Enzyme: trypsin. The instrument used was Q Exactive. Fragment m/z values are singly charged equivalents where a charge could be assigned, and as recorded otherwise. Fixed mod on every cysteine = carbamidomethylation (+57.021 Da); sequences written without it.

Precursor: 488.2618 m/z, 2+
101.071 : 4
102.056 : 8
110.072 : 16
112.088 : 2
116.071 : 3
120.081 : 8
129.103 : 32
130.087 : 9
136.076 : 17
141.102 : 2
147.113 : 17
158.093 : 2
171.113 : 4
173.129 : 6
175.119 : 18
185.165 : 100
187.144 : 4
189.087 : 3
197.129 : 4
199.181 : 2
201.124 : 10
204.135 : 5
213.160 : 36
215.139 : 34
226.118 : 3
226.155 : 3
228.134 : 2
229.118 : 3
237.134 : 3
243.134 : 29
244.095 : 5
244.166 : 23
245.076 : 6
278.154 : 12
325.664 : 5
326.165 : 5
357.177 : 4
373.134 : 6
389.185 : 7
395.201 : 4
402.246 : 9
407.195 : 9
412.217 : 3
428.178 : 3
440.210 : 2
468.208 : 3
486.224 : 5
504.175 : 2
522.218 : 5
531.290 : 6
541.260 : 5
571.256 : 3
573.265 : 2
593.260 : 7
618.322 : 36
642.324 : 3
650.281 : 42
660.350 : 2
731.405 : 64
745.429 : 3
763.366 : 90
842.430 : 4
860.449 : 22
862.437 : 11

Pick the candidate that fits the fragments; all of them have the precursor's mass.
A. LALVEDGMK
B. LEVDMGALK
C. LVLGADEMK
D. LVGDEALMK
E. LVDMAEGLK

C - LVLGADEMK.

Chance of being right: 99%
Assigned peaks: 102.056 immonium E, 129.103 y1-H2O+, 130.087 y1-NH3+, 147.113 y1+, 171.113 int LG, 185.165 a2+, 213.160 b2+, 244.095 int GAD, 245.076 int DE, 278.154 y2+, 357.177 int LGAD, 373.134 int GADE, 389.185 y3-H2O+, 407.195 y3+, 522.218 y4+, 593.260 y5+, 650.281 y6+, 763.366 y7+, 862.437 y8+